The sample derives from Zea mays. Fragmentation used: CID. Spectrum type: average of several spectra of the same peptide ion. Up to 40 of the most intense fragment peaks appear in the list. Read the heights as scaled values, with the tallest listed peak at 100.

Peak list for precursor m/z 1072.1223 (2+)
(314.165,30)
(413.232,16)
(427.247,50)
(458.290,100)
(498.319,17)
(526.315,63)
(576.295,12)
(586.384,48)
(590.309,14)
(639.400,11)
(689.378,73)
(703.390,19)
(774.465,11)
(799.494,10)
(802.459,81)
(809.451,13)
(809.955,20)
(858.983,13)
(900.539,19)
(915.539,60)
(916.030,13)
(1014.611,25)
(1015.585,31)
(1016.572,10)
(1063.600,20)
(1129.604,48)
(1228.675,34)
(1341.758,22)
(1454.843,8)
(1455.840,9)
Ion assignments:
- 458.29: y4
- 802.46: b7
- 689.38: b6
- 526.32: b5
- 915.54: b8
- 427.25: b4
- 1129.60: y10
- 586.38: y5
- 1228.68: y11
- 314.17: b3
- 1014.61: b9
- 1341.76: y12
- 1063.60: precursor-NH3²⁺
- 809.96: y14²⁺+i
- 900.54: y8
- 498.32: a5
- 809.45: y14²⁺
- 858.98: y15²⁺
- 774.47: a7
- 799.49: y7
- 1455.84: y13+i
- 1454.84: y13
Best candidate: ALELVYLLVNDTNVKPLTK
Conf.: almost certain
Elemental formula: C99H167N23O29; Intensity explained: 86%; Cleavages seen: 11 of 18